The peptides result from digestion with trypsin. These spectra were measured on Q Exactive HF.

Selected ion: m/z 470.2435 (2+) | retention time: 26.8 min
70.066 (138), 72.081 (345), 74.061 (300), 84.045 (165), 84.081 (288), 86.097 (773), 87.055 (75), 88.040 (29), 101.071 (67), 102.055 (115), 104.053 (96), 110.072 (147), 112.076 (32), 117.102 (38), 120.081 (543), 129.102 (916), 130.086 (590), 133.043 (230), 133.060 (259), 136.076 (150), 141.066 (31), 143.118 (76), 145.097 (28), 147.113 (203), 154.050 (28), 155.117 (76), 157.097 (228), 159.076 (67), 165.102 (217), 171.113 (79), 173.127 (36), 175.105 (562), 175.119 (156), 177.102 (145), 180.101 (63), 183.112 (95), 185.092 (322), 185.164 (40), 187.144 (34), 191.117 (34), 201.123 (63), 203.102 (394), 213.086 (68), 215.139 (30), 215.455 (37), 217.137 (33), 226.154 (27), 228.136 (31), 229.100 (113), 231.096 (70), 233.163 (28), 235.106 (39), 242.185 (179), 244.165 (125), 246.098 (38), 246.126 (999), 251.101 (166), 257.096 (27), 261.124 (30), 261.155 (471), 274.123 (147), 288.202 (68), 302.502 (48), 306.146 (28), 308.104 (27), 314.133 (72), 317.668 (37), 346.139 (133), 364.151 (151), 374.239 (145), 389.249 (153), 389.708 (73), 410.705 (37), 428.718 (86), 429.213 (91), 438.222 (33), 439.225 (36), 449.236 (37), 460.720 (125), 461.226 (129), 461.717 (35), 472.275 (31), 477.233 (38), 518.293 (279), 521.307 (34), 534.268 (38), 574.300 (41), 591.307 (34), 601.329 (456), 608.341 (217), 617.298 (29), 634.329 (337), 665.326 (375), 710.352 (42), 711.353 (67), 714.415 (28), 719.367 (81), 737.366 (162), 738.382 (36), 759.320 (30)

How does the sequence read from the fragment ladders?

For the precursor at m/z 470.2435 in charge state 2+, the neutral mass is 938.472 Da.

With water plus a proton (19.018) as the starting point, the y ladder from the C-terminus reads:
y1 133.060: +114.042 = N
y2 261.155: +128.095 = K
y3 374.239: +113.084 = L/I
y4 521.307: +147.068 = F
y5 608.341: +87.034 = S
Gap from the last y ion to MH+: 331.14 = residues left unassigned

These steps get as far as [331.14 Da]SFLKN, leaving the gaps open. I and L are not distinguished.

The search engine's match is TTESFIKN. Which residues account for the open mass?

331.14 = TTE (calculated 331.138)
Its calculated mass is 938.471 Da, and the precursor gives 938.472.

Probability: 99%
Assigned peaks: 74.061 -> a1, 84.045 -> immonium E-H2O, 84.081 -> immonium K-NH3, 86.097 -> immonium L/I, 87.055 -> immonium N, 102.055 -> immonium E, 120.081 -> immonium F, 133.060 -> y1, 175.105 -> a2, 185.092 -> b2-H2O, 203.102 -> b2, 261.155 -> y2, 314.133 -> b3-H2O, 346.139 -> ESF-H2O internal, 364.151 -> ESF internal, 374.239 -> y3, 477.233 -> ESFI internal, 521.307 -> y4, 591.307 -> y5-NH3, 608.341 -> y5, 719.367 -> y6-H2O